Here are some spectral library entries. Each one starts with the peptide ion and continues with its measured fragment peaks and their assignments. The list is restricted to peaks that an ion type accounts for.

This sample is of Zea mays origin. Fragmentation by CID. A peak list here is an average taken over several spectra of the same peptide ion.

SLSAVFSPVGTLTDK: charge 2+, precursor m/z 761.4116
270.14	16	b3-H2O
288.15	8	b3
341.18	40	b4-H2O
359.19	30	b4
363.18	10	y3
430.26	17	a5
440.24	19	b5-H2O
458.25	33	b5
476.26	7	y4
577.32	11	a6
605.32	13	b6
634.33	21	y6
661.34	9	y13^2+
674.34	7	b7-H2O
692.35	9	b7
752.40	7	parent-H2O^2+
830.45	89	y8
917.48	81	y9
1064.55	100	y10
1163.61	23	y11
1234.66	11	y12
1321.69	11	y13
Estimated confidence: firm, 99%